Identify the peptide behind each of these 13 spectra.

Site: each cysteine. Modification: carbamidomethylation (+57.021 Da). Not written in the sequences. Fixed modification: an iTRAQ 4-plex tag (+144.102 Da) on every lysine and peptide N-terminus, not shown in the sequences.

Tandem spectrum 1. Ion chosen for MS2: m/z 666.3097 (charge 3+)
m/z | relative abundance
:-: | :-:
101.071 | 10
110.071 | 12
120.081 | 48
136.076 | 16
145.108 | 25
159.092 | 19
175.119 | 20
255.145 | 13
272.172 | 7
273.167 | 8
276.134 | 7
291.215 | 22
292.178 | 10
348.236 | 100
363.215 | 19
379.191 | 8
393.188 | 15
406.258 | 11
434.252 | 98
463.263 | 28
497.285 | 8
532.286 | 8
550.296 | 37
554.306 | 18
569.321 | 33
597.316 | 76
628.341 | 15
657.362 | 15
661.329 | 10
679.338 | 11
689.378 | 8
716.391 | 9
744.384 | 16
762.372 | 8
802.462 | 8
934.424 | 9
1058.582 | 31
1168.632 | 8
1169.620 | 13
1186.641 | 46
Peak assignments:
| m/z | ion |
|---|---|
| 291.215 | y1 |
| 348.236 | y2 |
| 292.178 | b1 |
| 363.215 | b2 |
| 434.252 | b3 |
| 597.316 | b4 |
| 744.384 | b5 |
| 532.286 | y4-NH3 |
| 661.329 | y5-NH3 |
| 406.258 | a3 |
| 569.321 | a4 |
| 716.391 | a5 |
| 276.134 | int. FQ |
| 101.071 | immonium Q |
| 120.081 | immonium F |
| 136.076 | immonium Y |
| 145.108 | cleaved tag |
Ranking:
1. FAAYFQQGDM[Oxidation]ESNGK [strong]

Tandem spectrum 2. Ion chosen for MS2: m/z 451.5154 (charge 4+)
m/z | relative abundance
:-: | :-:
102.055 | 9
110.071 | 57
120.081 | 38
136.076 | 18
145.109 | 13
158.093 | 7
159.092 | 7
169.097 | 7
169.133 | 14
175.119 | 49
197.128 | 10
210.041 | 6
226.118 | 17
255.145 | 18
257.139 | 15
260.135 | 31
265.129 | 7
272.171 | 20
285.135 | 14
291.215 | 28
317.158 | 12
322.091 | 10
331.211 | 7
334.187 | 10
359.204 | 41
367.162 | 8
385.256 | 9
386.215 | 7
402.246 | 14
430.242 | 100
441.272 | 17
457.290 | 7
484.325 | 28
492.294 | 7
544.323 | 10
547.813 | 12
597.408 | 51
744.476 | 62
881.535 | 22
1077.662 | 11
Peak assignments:
| m/z | ion |
|---|---|
| 175.119 | y1 |
| 272.171 | y2 |
| 385.256 | y3 |
| 484.325 | y4 |
| 597.408 | y5 |
| 744.476 | y6 |
| 881.535 | y7 |
| 441.272 | y7++ |
| 1077.662 | y9 |
| 260.135 | b1 |
| 359.204 | b2 |
| 430.242 | b3 |
| 158.093 | y1-NH3 |
| 255.145 | y2-NH3 |
| 331.211 | a2 |
| 402.246 | a3 |
| 169.097 | int. AP |
| 169.133 | int. PV-CO |
| 197.128 | int. PV |
| 226.118 | int. PQ |
| 257.139 | int. HF-CO |
| 285.135 | int. HF |
| 334.187 | int. PVH |
| 110.071 | immonium H |
| 120.081 | immonium F |
| 145.109 | cleaved tag |
Ranking:
1. DVAPQAPVHFLVIPR [very strong]

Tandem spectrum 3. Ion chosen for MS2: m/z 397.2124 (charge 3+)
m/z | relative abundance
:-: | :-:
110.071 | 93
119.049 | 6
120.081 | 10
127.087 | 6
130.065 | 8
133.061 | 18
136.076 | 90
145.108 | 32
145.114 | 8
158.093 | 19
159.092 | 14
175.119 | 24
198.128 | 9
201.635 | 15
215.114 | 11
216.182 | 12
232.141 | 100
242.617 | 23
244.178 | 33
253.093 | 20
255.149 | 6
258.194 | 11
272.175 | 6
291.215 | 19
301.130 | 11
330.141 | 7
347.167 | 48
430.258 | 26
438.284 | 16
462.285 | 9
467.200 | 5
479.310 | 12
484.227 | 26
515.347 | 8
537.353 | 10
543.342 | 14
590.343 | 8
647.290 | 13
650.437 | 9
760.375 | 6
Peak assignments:
| m/z | ion |
|---|---|
| 175.119 | y1 |
| 232.141 | y2 |
| 347.167 | y3 |
| 484.227 | y4 |
| 242.617 | y4++ |
| 647.290 | y5 |
| 760.375 | y6 |
| 244.178 | b1 |
| 430.258 | b2 |
| 543.342 | b3 |
| 158.093 | y1-NH3 |
| 215.114 | y2-NH3 |
| 330.141 | y3-NH3 |
| 467.200 | y4-NH3 |
| 216.182 | a1 |
| 515.347 | a3 |
| 253.093 | int. HD |
| 301.130 | int. YH |
| 110.071 | immonium H |
| 136.076 | immonium Y |
| 159.092 | immonium W |
| 145.108 | cleaved tag |
Ranking:
1. VWLYHDGR [very strong]

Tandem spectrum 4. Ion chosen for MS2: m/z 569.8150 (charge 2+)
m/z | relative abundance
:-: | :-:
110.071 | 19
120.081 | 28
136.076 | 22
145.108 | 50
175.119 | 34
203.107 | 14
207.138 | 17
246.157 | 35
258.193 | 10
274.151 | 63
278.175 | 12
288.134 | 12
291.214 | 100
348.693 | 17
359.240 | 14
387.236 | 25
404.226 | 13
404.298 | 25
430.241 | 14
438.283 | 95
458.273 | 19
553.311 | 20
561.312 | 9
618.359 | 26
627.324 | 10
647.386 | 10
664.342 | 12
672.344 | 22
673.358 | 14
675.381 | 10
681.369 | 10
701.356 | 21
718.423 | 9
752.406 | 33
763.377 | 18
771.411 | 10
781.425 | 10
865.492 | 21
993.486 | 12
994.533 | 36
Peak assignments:
| m/z | ion |
|---|---|
| 291.214 | y1 |
| 438.283 | y2 |
| 553.311 | y3 |
| 681.369 | y4 |
| 752.406 | y5 |
| 865.492 | y6 |
| 274.151 | b1 |
| 387.236 | b2 |
| 458.273 | b3 |
| 701.356 | b5 |
| 664.342 | y4-NH3 |
| 246.157 | a1 |
| 359.240 | a2 |
| 561.312 | precursor-NH3++ |
| 120.081 | immonium F |
| 145.108 | cleaved tag |
Ranking:
1. EIAQDFK [strong]

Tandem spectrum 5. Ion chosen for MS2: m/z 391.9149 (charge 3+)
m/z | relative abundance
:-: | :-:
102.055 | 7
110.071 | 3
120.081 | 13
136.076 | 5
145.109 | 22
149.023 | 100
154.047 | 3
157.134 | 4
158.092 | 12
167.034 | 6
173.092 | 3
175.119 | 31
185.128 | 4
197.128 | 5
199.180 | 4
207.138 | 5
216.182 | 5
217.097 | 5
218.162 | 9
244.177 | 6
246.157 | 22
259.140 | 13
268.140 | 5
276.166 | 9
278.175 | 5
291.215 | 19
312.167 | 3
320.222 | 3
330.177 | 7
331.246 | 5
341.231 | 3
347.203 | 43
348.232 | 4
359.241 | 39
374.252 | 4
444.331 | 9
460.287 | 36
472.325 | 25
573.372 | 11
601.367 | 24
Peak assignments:
| m/z | ion |
|---|---|
| 175.119 | y1 |
| 276.166 | y2 |
| 347.203 | y3 |
| 460.287 | y4 |
| 573.372 | y5 |
| 246.157 | b1 |
| 359.241 | b2 |
| 472.325 | b3 |
| 601.367 | b4 |
| 158.092 | y1-NH3 |
| 259.140 | y2-NH3 |
| 330.177 | y3-NH3 |
| 341.231 | b2-H2O |
| 218.162 | a1 |
| 331.246 | a2 |
| 444.331 | a3 |
| 157.134 | int. LA-CO |
| 173.092 | int. AT |
| 185.128 | int. LA |
| 102.055 | immonium E |
| 145.109 | cleaved tag |
Ranking:
1. TLIEILATR [very strong]

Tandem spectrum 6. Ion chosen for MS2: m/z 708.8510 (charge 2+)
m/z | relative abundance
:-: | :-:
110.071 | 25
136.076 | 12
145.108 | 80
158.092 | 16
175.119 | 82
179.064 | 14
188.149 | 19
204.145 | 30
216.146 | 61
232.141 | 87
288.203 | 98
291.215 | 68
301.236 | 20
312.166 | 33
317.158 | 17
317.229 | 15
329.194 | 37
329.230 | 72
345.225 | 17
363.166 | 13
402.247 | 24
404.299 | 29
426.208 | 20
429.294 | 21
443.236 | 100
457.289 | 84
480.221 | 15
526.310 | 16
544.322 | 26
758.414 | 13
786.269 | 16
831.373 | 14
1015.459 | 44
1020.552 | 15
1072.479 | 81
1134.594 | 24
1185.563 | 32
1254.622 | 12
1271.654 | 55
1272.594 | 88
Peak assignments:
| m/z | ion |
|---|---|
| 175.119 | y1 |
| 329.194 | y3 |
| 443.236 | y4 |
| 831.373 | y7 |
| 1015.459 | y9 |
| 1072.479 | y10 |
| 232.141 | b1 |
| 345.225 | b2 |
| 402.247 | b3 |
| 1185.563 | b10 |
| 158.092 | y1-NH3 |
| 312.166 | y3-NH3 |
| 426.208 | y4-NH3 |
| 204.145 | a1 |
| 317.229 | a2 |
| 145.108 | cleaved tag |
Ranking:
1. SIGPSSWDNPGR [very strong]

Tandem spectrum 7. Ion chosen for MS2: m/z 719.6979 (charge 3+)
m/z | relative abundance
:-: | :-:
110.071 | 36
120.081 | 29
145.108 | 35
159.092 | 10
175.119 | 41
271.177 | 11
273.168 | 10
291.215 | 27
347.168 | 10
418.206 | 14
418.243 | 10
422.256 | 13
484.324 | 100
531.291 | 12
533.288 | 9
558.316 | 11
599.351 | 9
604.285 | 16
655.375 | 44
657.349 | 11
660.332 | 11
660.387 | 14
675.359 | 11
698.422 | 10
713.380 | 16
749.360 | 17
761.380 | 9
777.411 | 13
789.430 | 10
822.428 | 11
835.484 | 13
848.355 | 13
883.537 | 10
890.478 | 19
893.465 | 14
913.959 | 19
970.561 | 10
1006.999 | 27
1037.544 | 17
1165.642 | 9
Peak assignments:
| m/z | ion |
|---|---|
| 175.119 | y1 |
| 660.387 | y5 |
| 789.430 | y6 |
| 890.478 | y7 |
| 1037.544 | y8 |
| 655.375 | y9++ |
| 777.411 | y11++ |
| 913.959 | y14++ |
| 604.285 | b4 |
| 848.355 | b6 |
| 749.360 | b10++ |
| 271.177 | y2-NH3 |
| 120.081 | immonium F |
| 159.092 | immonium W |
| 145.108 | cleaved tag |
Ranking:
1. WGTDEDKFTEVLCLR [very strong]

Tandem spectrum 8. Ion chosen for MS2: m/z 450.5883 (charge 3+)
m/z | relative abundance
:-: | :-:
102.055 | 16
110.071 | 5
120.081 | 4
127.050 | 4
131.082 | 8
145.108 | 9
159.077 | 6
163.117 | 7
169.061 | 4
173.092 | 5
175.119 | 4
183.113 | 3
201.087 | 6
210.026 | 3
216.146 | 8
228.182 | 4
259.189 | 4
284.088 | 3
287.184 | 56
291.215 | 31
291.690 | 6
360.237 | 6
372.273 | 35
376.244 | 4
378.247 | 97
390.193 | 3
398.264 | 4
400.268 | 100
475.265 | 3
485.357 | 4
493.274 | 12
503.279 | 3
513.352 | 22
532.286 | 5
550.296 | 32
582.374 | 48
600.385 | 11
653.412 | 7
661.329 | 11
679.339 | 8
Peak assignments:
| m/z | ion |
|---|---|
| 291.215 | y1 |
| 378.247 | y2 |
| 493.274 | y3 |
| 550.296 | y4 |
| 679.339 | y5 |
| 532.286 | y9++ |
| 216.146 | b1 |
| 287.184 | b2 |
| 400.268 | b3 |
| 513.352 | b4 |
| 600.385 | b5 |
| 360.237 | y2-H2O |
| 475.265 | y3-H2O |
| 661.329 | y5-H2O |
| 582.374 | b5-H2O |
| 653.412 | b6-H2O |
| 259.189 | a2 |
| 372.273 | a3 |
| 485.357 | a4 |
| 131.082 | int. SA-CO |
| 159.077 | int. SA |
| 173.092 | int. AE-CO |
| 201.087 | int. AE |
| 102.055 | immonium E |
| 145.108 | cleaved tag |
Ranking:
1. AAIISAEGDSK [very strong]

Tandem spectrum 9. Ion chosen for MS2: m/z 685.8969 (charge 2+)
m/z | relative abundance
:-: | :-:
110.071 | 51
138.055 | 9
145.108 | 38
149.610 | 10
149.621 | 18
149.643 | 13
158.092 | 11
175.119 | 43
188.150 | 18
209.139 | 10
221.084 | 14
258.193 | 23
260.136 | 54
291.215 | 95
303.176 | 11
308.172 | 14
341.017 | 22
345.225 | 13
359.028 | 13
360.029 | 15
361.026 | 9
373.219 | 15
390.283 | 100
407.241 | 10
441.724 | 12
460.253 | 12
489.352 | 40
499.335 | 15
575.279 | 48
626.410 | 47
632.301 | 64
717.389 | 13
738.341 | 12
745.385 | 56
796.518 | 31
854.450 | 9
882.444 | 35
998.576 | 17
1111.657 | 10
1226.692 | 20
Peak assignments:
| m/z | ion |
|---|---|
| 291.215 | y1 |
| 390.283 | y2 |
| 489.352 | y3 |
| 626.410 | y4 |
| 796.518 | y6 |
| 998.576 | y8 |
| 1111.657 | y9 |
| 260.136 | b1 |
| 373.219 | b2 |
| 460.253 | b3 |
| 575.279 | b4 |
| 632.301 | b5 |
| 745.385 | b6 |
| 882.444 | b7 |
| 441.724 | b7++ |
| 345.225 | a2 |
| 717.389 | a6 |
| 854.450 | a7 |
| 308.172 | int. GIH |
| 407.241 | int. GIHV |
| 110.071 | immonium H |
| 145.108 | cleaved tag |
Ranking:
1. DLSDGIHVVK [very strong]

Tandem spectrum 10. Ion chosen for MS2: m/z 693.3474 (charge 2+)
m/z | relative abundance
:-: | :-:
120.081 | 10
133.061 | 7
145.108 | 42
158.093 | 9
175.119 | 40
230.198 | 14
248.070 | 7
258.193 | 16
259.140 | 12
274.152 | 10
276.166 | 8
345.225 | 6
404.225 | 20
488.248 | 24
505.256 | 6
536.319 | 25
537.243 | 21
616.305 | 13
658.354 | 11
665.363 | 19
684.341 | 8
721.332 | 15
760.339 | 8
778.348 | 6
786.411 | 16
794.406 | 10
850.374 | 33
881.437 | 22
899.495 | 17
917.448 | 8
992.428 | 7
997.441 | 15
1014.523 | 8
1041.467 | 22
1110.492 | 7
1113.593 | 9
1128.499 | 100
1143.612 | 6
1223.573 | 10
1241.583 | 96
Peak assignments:
| m/z | ion |
|---|---|
| 175.119 | y1 |
| 276.166 | y2 |
| 536.319 | y4 |
| 665.363 | y5 |
| 794.406 | y6 |
| 881.437 | y7 |
| 1041.467 | y8 |
| 1128.499 | y9 |
| 258.193 | b1 |
| 345.225 | b2 |
| 505.256 | b3 |
| 721.332 | b5 |
| 850.374 | b6 |
| 997.441 | b7 |
| 158.093 | y1-NH3 |
| 259.140 | y2-NH3 |
| 1110.492 | y9-H2O |
| 230.198 | a1 |
| 684.341 | precursor-H2O++ |
| 248.070 | int. SC |
| 120.081 | immonium F |
| 145.108 | cleaved tag |
Ranking:
1. LSCSEEFLTR [very strong]

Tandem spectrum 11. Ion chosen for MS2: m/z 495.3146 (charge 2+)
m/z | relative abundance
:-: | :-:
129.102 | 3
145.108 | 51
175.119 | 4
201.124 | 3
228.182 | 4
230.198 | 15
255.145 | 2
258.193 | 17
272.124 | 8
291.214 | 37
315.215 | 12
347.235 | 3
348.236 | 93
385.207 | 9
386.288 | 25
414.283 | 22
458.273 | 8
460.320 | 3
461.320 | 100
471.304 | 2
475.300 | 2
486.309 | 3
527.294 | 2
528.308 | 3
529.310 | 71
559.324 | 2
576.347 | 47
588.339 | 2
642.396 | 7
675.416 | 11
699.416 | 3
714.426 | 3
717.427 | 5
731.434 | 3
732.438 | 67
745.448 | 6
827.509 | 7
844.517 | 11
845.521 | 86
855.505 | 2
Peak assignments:
| m/z | ion |
|---|---|
| 291.214 | y1 |
| 348.236 | y2 |
| 461.320 | y3 |
| 576.347 | y4 |
| 675.416 | y5 |
| 732.438 | y6 |
| 258.193 | b1 |
| 315.215 | b2 |
| 414.283 | b3 |
| 529.310 | b4 |
| 642.396 | b5 |
| 699.416 | b6 |
| 559.324 | y4-NH3 |
| 714.426 | y6-H2O |
| 230.198 | a1 |
| 386.288 | a3 |
| 486.309 | precursor-H2O++ |
| 272.124 | int. GVD |
| 385.207 | int. GVDI |
| 145.108 | cleaved tag |
Ranking:
1. LGVDIGK [very strong]

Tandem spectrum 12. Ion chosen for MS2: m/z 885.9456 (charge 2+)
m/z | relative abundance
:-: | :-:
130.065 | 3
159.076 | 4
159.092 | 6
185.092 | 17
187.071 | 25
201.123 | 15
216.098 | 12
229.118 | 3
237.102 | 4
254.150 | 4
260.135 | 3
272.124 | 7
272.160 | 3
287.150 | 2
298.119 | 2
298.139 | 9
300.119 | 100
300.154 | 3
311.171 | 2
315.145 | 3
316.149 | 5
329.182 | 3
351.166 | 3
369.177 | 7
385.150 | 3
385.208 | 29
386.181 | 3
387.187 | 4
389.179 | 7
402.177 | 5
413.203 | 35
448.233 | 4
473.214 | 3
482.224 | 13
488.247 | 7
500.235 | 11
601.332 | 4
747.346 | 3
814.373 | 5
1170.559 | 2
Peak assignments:
| m/z | ion |
|---|---|
| 448.233 | y3 |
| 747.346 | y6 |
| 1170.559 | y9 |
| 260.135 | b1 |
| 389.179 | b2 |
| 488.247 | b3 |
| 601.332 | b4 |
Ranking:
1. DEVLYLFPSDLCR [strong]

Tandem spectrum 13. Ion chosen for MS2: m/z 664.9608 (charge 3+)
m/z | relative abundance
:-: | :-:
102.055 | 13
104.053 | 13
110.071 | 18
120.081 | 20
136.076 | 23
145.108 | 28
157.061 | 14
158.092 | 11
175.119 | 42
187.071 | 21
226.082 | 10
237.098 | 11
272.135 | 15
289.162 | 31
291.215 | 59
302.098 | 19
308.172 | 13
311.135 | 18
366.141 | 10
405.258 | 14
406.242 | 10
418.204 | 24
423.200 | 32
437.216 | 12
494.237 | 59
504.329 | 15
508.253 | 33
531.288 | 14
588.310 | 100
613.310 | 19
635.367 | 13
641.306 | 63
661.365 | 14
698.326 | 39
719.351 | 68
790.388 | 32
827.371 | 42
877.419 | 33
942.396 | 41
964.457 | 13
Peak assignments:
| m/z | ion |
|---|---|
| 175.119 | y1 |
| 289.162 | y2 |
| 418.204 | y3 |
| 531.288 | y4 |
| 588.310 | y5 |
| 719.351 | y6 |
| 790.388 | y7 |
| 877.419 | y8 |
| 964.457 | y9 |
| 308.172 | b1 |
| 423.200 | b2 |
| 494.237 | b3 |
| 641.306 | b4 |
| 698.326 | b5 |
| 827.371 | b6 |
| 942.396 | b7 |
| 158.092 | y1-NH3 |
| 272.135 | y2-NH3 |
| 613.310 | a4 |
| 187.071 | int. DA |
| 302.098 | int. GED |
| 102.055 | immonium E |
| 104.053 | immonium M |
| 120.081 | immonium F |
| 136.076 | immonium Y |
| 145.108 | cleaved tag |
Ranking:
1. YDAFGEDSSSAMGIENR [very strong]

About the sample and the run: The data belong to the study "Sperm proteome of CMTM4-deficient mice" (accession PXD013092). Sample organism: Mus musculus. Sample details: material: sperm; itraq mix: Cmtm4 knockout and wild type. Protease used: trypsin. Run on Q Exactive.